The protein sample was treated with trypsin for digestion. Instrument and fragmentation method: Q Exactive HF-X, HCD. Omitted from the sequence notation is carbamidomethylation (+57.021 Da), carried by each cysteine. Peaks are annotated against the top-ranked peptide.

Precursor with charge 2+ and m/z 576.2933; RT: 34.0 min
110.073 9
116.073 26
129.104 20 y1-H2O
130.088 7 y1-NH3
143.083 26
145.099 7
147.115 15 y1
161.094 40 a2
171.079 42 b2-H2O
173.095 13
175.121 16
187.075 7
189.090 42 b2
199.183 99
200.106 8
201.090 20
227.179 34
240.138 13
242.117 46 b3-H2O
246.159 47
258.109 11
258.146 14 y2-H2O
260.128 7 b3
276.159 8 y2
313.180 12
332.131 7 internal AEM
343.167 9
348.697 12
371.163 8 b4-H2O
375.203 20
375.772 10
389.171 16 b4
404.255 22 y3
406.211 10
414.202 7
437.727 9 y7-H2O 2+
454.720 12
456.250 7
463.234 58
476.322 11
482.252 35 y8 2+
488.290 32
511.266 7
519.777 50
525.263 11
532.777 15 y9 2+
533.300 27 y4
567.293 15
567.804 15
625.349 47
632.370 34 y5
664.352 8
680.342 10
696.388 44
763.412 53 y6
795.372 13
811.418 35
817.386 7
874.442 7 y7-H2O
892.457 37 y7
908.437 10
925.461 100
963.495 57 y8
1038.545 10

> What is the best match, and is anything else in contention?
STAEMVEKEK 0.99